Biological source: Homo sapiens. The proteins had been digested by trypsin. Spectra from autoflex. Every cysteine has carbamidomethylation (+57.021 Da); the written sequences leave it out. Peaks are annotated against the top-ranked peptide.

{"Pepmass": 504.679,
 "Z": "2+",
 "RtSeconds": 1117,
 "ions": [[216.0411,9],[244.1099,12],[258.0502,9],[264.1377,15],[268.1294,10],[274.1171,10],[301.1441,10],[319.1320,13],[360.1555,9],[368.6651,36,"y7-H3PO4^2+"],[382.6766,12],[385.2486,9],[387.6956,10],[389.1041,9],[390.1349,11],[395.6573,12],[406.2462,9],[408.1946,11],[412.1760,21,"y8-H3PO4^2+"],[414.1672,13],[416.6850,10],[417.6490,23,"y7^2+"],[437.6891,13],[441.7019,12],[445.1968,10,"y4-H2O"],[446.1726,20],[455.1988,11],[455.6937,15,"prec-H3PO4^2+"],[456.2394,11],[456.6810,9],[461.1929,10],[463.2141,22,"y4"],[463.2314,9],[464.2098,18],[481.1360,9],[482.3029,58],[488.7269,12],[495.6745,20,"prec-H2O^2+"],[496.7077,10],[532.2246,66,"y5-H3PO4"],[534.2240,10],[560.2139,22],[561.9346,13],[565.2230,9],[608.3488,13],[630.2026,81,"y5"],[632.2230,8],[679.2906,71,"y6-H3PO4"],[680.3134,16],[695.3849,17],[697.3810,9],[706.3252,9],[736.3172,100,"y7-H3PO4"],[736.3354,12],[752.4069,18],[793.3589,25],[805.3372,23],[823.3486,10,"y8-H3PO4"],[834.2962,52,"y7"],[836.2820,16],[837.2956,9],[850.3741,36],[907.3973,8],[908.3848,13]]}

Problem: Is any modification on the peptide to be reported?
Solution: Yes. Mods: phosphorylation on S5.

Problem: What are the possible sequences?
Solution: SSGFS[Phospho]CAGR
Chance of being right: 0.99

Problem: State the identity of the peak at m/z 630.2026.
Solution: The identity of the m/z 630.2026 peak is y5: the last 5 residues (SCAGR), charge 1+.